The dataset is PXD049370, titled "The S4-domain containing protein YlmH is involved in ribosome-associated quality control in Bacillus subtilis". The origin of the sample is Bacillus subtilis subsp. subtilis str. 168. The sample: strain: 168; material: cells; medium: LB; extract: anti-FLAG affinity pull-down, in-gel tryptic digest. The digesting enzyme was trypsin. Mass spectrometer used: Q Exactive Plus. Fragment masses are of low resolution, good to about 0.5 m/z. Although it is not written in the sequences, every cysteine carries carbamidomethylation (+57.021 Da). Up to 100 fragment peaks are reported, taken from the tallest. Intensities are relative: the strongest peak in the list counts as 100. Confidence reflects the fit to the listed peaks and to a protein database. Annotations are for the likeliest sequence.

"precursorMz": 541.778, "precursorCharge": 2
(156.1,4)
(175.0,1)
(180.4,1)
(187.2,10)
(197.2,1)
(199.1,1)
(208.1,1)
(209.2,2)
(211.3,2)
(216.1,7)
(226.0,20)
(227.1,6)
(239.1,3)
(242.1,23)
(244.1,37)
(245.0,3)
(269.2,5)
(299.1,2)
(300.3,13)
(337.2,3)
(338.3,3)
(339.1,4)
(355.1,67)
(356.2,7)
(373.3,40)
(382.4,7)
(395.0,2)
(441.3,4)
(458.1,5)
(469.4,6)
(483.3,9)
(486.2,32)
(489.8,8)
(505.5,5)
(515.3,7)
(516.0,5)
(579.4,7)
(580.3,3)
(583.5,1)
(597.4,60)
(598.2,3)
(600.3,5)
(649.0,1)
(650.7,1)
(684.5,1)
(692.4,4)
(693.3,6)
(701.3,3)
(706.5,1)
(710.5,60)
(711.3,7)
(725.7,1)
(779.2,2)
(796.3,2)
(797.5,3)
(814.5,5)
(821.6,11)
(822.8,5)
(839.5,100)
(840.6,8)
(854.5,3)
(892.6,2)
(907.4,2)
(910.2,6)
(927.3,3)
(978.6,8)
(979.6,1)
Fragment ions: y1 +H at 156.1, y2 +I at 269.2, y3 +I at 382.4, y4 +T at 483.3, y4++ at 242.1, y5 +N at 597.4, y6 +I at 710.5, y7 +E at 839.5, b2 +NE at 244.1, b3 +E at 373.3, b4 +I at 486.2, b5 +N at 600.3, b6 +T at 701.3, b7 +I at 814.5, y5-H2O at 579.4, y6-H2O at 692.4, y7-H2O at 821.6, b3-H2O at 355.1, a2 at 216.1, y5 iso1 at 598.2, y6 iso1 at 711.3, y7 iso1 at 840.6
Matches:
- NEEINTIIH (secure, 99%)
Modifications: none
Chemical formula: C46H75N13O17
Matched intensity: 73%
Bonds covered: 7 of 8
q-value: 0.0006
Taxon: Bacillus subtilis
Neutral mass: 1081.541 Da